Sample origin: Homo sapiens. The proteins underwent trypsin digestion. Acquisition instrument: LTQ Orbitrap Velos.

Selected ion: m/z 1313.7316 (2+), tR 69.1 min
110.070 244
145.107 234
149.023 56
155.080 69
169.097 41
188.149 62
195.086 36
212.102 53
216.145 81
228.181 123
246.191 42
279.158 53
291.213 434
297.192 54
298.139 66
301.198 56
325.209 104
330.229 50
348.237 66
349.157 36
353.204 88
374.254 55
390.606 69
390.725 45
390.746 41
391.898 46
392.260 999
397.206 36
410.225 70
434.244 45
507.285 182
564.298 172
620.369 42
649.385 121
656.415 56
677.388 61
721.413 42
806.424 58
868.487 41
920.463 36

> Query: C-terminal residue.
Residue: lysine (K).

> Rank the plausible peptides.
- (+144.10)-AHGPGLEGGLVGK(+144.10)PAEFTIDTK(+144.10) 0.99

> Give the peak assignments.
110.070 (imm(H)); 145.107 (cleaved tag); 155.080 (int. GP); 169.097 (int. PA); 188.149 (a1); 195.086 (int. HG); 212.102 (int. GPG); 216.145 (b1); 291.213 (y1); 298.139 (int. PAE); 325.209 (a2); 330.229 (int. GK(+144.10)); 349.157 (int. HGPG); 353.204 (b2); 374.254 (y2-H2O); 392.260 (y2); 397.206 (int. PGLE); 410.225 (b3); 564.298 (b5); 620.369 (y4); 649.385 (a6); 677.388 (b6); 721.413 (y5); 806.424 (b7); 868.487 (y6); 920.463 (b9)

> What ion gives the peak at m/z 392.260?
m/z 392.260 is assigned as y2, that is, the last 2 residues (TK), charge 1+.

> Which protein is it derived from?
Filamin-B (FLNB, O75369), residues 1045 to 1066.

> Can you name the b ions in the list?
b1, b2, b3, b5, b6, b7 and b9.

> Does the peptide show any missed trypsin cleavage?
Count: 0.